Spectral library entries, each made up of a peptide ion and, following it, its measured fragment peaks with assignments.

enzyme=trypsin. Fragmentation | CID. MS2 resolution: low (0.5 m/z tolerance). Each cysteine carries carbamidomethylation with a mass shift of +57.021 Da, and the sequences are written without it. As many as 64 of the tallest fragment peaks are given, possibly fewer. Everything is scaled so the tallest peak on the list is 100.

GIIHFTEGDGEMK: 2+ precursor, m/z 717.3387
251.17 [3.79]
278.19 [9.73] = y2
285.25 [5.00]
371.29 [6.81]
393.31 [6.45] = a4
421.28 [15.15] = b4
443.24 [3.19]
449.27 [3.40]
464.21 [19.25] = y4
465.20 [4.17] = y4 M+1
469.24 [3.10]
491.19 [3.69]
509.23 [3.62]
515.15 [9.59]
525.25 [4.28]
526.25 [3.11]
527.20 [3.07]
540.31 [9.55] = a5
541.24 [3.58]
543.15 [5.00]
544.21 [5.70]
566.62 [15.97]
567.24 [7.33]
568.29 [23.80] = b5
569.34 [8.02] = b5 M+1
570.34 [5.79]
575.87 [100.00] = y10²⁺
576.84 [5.33]
583.19 [3.36]
586.32 [5.40]
588.25 [3.44]
623.17 [6.57]
628.30 [8.54]
632.46 [41.50] = y11²⁺
636.26 [15.70] = y6
637.16 [5.94] = y6 M+1
638.32 [4.57]
639.54 [3.07]
641.39 [3.54] = a6
765.35 [10.28] = y7
766.34 [3.12] = y7 M+1
780.47 [5.39] = b7-H2O
798.39 [7.17] = b7
801.34 [3.64]
848.29 [4.32] = y8-H2O
854.69 [6.05]
855.40 [4.69] = b8
866.35 [58.40] = y8
867.35 [23.56] = y8 M+1
873.41 [3.35]
969.12 [3.53]
970.43 [19.97] = b9
971.43 [7.24] = b9 M+1
995.40 [7.16] = y9-H2O
1003.44 [3.01]
1013.41 [77.54] = y9
1014.44 [35.91] = y9 M+1
1132.62 [3.09]
1150.48 [27.54] = y10
1151.49 [13.31] = y10 M+1
1156.48 [19.06] = b11
1157.60 [8.58] = b11 M+1
1287.51 [5.38] = b12
1288.54 [5.00] = b12 M+1
Certainty: 99%

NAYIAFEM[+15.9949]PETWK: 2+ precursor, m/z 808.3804
290.09 [3.72]
331.26 [3.44] = b3-H2O
333.28 [5.96] = y2
349.21 [29.37] = b3
375.21 [4.71]
434.27 [9.75] = y3
462.34 [11.47] = b4
488.35 [4.60]
516.23 [8.45] = b5-NH3
525.31 [4.13]
533.25 [12.71] = b5
552.14 [5.32]
553.18 [3.50]
563.19 [3.52] = y4
580.35 [3.45]
624.35 [4.11]
632.34 [4.25]
633.32 [3.59]
634.36 [6.20] = y10²⁺
660.34 [56.20] = y5
661.40 [6.74] = y5 M+1
663.28 [11.69] = b6-NH3
676.43 [3.47]
677.40 [4.15]
680.34 [8.31] = b6
715.88 [29.17] = y11²⁺
725.25 [4.23]
726.42 [5.30]
731.49 [3.50]
732.43 [3.70]
866.93 [13.48]
891.69 [4.03]
919.51 [5.46]
920.42 [6.95]
921.51 [9.95]
923.54 [6.82]
936.44 [46.46] = y7
937.46 [4.64] = y7 M+1
939.41 [8.83] = b8-NH3
956.36 [31.23] = b8
957.21 [3.80] = b8 M+1
990.54 [6.56]
991.60 [10.44]
992.51 [10.59]
1010.26 [3.42]
1061.48 [8.39]
1062.55 [20.39]
1063.52 [21.45]
1064.62 [5.34]
1065.59 [4.10]
1083.47 [78.81] = y8
1084.42 [7.46] = y8 M+1
1136.59 [5.08] = y9-H2O
1154.49 [100.00] = y9
1155.55 [16.99] = y9 M+1
1176.61 [4.75]
1182.46 [10.08] = b10
1267.62 [39.70] = y10
1268.63 [4.87] = y10 M+1
1283.49 [13.48] = b11
1284.52 [3.51] = b11 M+1
1430.64 [6.77] = y11
1469.64 [12.19] = b12
1470.67 [4.10] = b12 M+1
Certainty: 99%

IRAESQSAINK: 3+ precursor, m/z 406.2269
129.16 [8.06] = y1-H2O
147.14 [7.31] = y1
212.16 [10.25]
216.10 [8.13]
221.82 [6.35]
226.19 [7.77]
228.20 [10.92]
234.23 [5.94]
235.56 [13.15]
244.19 [8.93] = y2-NH3
253.26 [9.64] = b2-NH3
261.25 [16.75] = y2
262.25 [6.52]
265.22 [6.30]
266.64 [10.94] = y5²⁺
270.33 [20.31] = b2 or b5-H2O²⁺
278.62 [10.80]
279.22 [14.25] = b5²⁺
313.38 [6.27] = a3
320.38 [16.66]
321.48 [15.09]
322.42 [10.45]
325.23 [11.44]
325.87 [34.30]
328.01 [9.45]
329.33 [16.04]
330.61 [9.77]
331.47 [9.70]
413.44 [18.27] = b8-H2O²⁺
422.43 [18.21] = b8²⁺
441.95 [44.43]
445.34 [44.65] = y4
446.35 [14.82] = y4 M+1
452.45 [6.66]
456.44 [7.62]
469.71 [13.46]
470.35 [54.25] = b4
471.33 [10.36] = b4 M+1
495.33 [23.72]
497.33 [10.46]
512.32 [7.64]
525.91 [6.65]
527.03 [6.41]
532.34 [100.00] = y5
533.31 [21.74] = y5 M+1
534.52 [13.01]
535.52 [7.47]
539.36 [11.65] = b5-H2O
543.57 [7.70]
548.31 [6.32]
549.33 [9.77]
550.40 [7.84]
557.34 [28.32] = b5
558.39 [8.24] = b5 M+1
559.33 [7.18]
574.34 [6.52]
575.33 [7.50]
580.28 [9.48]
581.36 [7.19]
599.34 [20.50]
600.37 [8.35]
625.37 [11.72]
685.38 [9.25] = b6
713.38 [11.67]
Certainty: 99%